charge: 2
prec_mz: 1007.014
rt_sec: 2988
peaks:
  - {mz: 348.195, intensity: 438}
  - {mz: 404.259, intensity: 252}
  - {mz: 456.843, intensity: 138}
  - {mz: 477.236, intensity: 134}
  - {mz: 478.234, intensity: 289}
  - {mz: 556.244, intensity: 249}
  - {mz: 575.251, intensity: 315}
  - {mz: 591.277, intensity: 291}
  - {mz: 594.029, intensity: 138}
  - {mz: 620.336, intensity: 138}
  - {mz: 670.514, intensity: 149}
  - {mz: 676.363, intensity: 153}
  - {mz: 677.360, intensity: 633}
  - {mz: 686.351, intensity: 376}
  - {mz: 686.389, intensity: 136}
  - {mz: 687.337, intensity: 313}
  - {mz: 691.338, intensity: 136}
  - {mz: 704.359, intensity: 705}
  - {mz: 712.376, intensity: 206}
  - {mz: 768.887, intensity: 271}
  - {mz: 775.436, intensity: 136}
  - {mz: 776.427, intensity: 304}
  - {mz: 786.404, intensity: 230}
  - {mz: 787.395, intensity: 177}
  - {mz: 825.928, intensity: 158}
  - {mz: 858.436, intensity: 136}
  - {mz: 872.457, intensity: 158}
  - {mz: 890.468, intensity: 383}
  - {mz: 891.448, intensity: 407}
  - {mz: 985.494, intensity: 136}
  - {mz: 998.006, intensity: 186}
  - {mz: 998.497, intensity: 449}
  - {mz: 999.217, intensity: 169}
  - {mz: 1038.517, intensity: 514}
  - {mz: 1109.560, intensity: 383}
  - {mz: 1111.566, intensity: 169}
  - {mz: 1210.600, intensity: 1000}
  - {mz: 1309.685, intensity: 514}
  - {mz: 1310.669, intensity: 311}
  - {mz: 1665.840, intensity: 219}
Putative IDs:
* SFLENLVTAFDVGSEKTR | 99%
Modifications: none
Calculated mass: 2012.0215 Da
Backbone bonds with an ion: 12 of 17
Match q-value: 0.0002
Observed mass: 2012.013 Da
Residues the ladder does not order: S1-L3, S14-E15, K16-R18
Ions assigned: [(1210.600, "y11"), (704.359, "b6"), (677.360, "y6"), (1038.517, "y9"), (1309.685, "y12"), (998.497, "precursor-NH3(2+)"), (348.195, "b3"), (891.448, "y8"), (1109.560, "y10"), (686.351, "b6-H2O"), (687.337, "b6-NH3"), (776.427, "y7"), (591.277, "b5"), (404.259, "y3"), (786.404, "b7-NH3"), (1665.840, "y15"), (998.006, "precursor-H2O(2+)"), (676.363, "a6"), (620.336, "y5"), (477.236, "b4")]

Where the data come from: Organism: Ovis aries. The protein sample was treated with trypsin for digestion. Instrument | timsTOF Pro.